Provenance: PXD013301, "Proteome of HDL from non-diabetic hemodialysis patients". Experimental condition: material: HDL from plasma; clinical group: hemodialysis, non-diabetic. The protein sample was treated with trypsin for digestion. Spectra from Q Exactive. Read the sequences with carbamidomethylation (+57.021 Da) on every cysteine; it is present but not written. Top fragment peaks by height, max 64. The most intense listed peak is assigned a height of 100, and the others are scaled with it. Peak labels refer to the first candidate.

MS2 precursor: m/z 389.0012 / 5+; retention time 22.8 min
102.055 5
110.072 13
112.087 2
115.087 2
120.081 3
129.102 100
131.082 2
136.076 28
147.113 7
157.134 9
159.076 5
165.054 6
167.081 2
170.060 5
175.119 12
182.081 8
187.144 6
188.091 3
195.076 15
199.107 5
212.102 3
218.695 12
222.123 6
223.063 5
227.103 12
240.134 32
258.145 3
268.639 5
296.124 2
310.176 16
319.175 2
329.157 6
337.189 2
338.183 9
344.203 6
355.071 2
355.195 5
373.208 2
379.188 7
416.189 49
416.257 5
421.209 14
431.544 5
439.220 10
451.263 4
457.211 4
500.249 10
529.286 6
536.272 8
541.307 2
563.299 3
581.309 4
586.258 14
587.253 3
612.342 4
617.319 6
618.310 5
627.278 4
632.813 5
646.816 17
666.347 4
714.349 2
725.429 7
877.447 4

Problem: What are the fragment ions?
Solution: 182.081: y1+, 310.176: y2+, 439.220: y3+, 536.272: y4+, 268.639: y4++, 416.189: b4+, 627.278: b6+, 618.310: b11++, 646.816: b12++, 431.544: b12+++, 421.209: y3-H2O+, 329.157: int. GRD, 337.189: int. PEK-H2O, 355.195: int. PEK, 102.055: Imm-E, 110.072: Imm-H, 112.087: Imm-R-NH3, 120.081: Imm-F, 136.076: Imm-Y

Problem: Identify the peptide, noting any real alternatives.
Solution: {"SGRDPNHFRPAGLPEKY": "99%"}

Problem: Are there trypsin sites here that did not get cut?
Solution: 2 altogether: after R3 and K16.